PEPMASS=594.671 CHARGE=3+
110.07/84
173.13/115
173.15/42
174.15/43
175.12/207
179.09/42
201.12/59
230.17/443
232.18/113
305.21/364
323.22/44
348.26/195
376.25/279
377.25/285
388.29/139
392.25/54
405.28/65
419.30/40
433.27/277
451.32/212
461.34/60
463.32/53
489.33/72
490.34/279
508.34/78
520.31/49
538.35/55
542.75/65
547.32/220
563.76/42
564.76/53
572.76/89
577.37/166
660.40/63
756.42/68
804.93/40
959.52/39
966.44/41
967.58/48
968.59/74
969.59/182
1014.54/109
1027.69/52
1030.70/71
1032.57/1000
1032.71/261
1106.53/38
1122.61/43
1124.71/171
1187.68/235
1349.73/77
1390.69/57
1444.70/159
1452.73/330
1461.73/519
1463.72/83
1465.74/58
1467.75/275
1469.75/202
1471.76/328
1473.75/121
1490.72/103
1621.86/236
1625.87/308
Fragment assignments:
- 175.12: y1 +R
- 1122.61: y6
- 1349.73: y8 +NL
- 433.27: b1 +(tmtpro)-Q
- 547.32: b2 +N
- 660.40: b3 +L
- 405.28: a1
- 305.21: intact tag
Peptide call: (tmtpro)-QNLQEEK(tmtpro)ER 0.90
Monoisotopic mass: 1780.9929 Da; Organism: Mus musculus; Neutral mass: 1780.991 Da; Order not fixed by the main ion series: Q4-E8

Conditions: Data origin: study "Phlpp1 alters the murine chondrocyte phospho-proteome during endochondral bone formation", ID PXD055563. The sample comes from Mus musculus. The sample: material: chondrocytes; extract: total protein (unenriched); fraction: 09. Peptides were produced with trypsin as the protease. Acquired on Orbitrap Fusion Lumos.